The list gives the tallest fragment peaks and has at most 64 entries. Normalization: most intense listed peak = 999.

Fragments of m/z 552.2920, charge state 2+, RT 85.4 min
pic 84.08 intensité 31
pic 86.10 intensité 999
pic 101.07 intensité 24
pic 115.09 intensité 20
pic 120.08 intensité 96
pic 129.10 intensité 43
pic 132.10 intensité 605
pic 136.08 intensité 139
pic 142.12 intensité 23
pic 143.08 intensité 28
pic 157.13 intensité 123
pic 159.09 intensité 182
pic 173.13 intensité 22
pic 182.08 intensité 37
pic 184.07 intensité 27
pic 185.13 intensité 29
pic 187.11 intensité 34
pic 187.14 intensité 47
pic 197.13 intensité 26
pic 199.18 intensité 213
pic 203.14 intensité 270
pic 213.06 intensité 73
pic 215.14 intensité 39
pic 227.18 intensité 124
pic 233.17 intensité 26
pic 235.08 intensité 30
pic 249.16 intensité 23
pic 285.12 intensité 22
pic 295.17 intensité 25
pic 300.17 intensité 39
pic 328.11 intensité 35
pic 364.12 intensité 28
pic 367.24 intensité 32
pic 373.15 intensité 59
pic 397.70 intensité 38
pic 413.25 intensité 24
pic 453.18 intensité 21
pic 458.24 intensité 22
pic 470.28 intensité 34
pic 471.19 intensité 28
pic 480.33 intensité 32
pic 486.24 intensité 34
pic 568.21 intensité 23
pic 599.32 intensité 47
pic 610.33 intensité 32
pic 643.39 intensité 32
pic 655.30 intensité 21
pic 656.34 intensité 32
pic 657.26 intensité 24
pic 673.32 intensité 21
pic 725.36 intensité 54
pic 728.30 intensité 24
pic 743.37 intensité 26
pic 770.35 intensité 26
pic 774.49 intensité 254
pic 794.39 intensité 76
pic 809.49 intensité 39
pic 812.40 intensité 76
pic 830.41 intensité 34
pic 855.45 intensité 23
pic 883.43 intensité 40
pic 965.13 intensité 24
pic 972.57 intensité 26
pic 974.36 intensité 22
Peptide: ILWGEGSSAAI
Probability: 99%
Lower-ranked matches: none close
Modifications: none | Formula: C50H78N12O16 | Precursor error: +3.2 ppm | Bonds covered: 9 of 10 | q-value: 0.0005 | Protein: Transmembrane 9 superfamily member 2 (TM9SF2, Q99805) | Species: Homo sapiens | Observed mass: 1102.569 Da | Order not shown by the fragments: none
Interpreted peaks: 86.10 immonium L/I | 115.09 internal-AA-CO | 132.10 y(1) | 143.08 internal-AA | 159.09 immonium W | 185.13 y(2)-H2O | 199.18 a(2) | 203.14 y(2) | 227.18 b(2) | 373.15 internal-WGE | 413.25 b(3) | 470.28 b(4) | 486.24 internal-LWGE | 599.32 b(5) | 656.34 b(6) | 673.32 y(8)-H2O | 725.36 b(7)-H2O | 743.37 b(7) | 812.40 b(8)-H2O | 830.41 b(8) | 883.43 b(9)-H2O

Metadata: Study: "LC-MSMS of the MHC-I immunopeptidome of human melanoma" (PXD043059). The sample comes from Homo sapiens. Recorded for this sample: extract: MHC class I immunoprecipitated peptides. Was there a digestion step? No, the peptides were measured without protease treatment. What were the spectra measured on? orbitrap.